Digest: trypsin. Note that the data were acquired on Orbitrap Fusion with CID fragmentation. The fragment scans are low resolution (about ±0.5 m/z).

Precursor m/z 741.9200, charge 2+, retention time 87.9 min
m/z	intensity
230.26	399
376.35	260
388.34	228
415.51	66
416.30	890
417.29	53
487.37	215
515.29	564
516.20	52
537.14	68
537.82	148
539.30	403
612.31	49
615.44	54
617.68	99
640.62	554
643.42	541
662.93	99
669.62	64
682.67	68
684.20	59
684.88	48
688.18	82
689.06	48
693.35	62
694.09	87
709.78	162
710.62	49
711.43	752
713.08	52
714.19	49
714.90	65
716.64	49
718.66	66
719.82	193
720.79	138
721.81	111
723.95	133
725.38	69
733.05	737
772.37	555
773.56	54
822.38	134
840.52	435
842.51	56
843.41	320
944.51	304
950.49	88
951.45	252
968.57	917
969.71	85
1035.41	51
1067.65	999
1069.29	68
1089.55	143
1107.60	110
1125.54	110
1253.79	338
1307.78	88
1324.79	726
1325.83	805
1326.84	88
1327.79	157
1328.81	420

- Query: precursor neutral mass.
  Take the m/z, subtract 1.00728, multiply what remains by 2, and you get 1481.825 Da.

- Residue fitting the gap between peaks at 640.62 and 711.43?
  The spacing comes out at 70.81. That corresponds to alanine (A), residue mass 71.04.

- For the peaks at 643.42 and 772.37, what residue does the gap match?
  The peaks are 128.95 apart, matching glutamate (E) with residue mass 129.04.

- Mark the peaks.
  1067.65 = y7; 968.57 = y6; 416.30 = b1; 711.43 = y4; 733.05 = precursor-H2O++; 515.29 = b2; 772.37 = b4; 640.62 = y3; 643.42 = b3; 840.52 = y5; 539.30 = y2; 843.41 = b5; 944.51 = b6; 376.35 = y1; 951.45 = y6-NH3; 388.34 = a1; 487.37 = a2; 1089.55 = b7-H2O; 1107.60 = b7; 950.49 = y6-H2O; 969.71 = y6 iso1; 693.35 = y4-H2O; 615.44 = a3; 773.56 = b4 iso1; 417.29 = b1 iso1; 516.20 = b2 iso1

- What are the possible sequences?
  [+229.1629]-WVQEATYK[+229.1629]
Confidence: 99%
Could also be: none close

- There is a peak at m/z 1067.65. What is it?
  Identity of m/z 1067.65: y7 - the last 7 residues (VQEATYK), charge 1+.

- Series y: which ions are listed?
  y1, y2, y3, y4, y5, y6 and y7.

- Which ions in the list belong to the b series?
  b1, b2, b3, b4, b5, b6 and b7.